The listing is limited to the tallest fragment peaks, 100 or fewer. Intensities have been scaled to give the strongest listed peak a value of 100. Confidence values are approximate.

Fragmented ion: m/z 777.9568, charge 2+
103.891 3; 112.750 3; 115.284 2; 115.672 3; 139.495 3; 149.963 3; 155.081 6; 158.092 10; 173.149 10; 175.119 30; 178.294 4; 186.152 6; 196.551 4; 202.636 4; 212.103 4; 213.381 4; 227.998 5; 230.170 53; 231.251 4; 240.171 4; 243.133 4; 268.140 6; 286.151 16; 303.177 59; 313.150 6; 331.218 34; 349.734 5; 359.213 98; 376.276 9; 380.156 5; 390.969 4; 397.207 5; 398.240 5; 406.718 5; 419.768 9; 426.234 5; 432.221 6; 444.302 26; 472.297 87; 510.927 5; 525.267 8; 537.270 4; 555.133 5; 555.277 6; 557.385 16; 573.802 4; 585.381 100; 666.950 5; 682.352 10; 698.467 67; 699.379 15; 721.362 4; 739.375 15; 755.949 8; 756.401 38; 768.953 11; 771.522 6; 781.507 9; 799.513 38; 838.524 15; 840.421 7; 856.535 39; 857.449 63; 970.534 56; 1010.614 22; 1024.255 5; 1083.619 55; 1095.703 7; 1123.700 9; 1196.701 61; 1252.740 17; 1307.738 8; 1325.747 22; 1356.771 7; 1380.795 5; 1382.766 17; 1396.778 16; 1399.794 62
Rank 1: (tmt)-ELLLTGPGLEQR (prob. 99%)
Formula: C66[13C]4H120N17[15N]O21
Calculated monoisotopic mass: 1553.8980 Da
Mass error: +0.7 ppm
Explained intensity: 80%
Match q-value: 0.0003
Observed mass: 1553.899 Da
Fragment annotation: 155.081: internal GP, 158.092: y1-17, 175.119: y1, 212.103: internal GPG, 230.170: cleaved tag, 243.133: internal LE, 286.151: y2-17, 303.177: y2, 313.150: internal TGPG, 331.218: a1, 359.213: b1, 397.207: internal PGLE, 432.221: y3, 444.302: a2, 472.297: b2, 525.267: internal PGLEQ, 557.385: a3, 585.381: b3, 682.352: y6-17, 698.467: b4, 699.379: y6, 739.375: y7-17, 756.401: y7, 768.953: p-18(2+), 771.522: a5, 781.507: b5-18, 799.513: b5, 838.524: b6-18, 840.421: y8-17, 856.535: b6, 857.449: y8, 970.534: y9, 1010.614: b8, 1083.619: y10, 1095.703: a9, 1123.700: b9, 1196.701: y11, 1252.740: b10, 1380.795: b11

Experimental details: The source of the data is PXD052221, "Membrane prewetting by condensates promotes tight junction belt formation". The biological material was derived from Canis lupus familiaris. Recorded for this sample: strain: MDCK-II. Enzyme: trypsin. Which instrument? Orbitrap Fusion Lumos.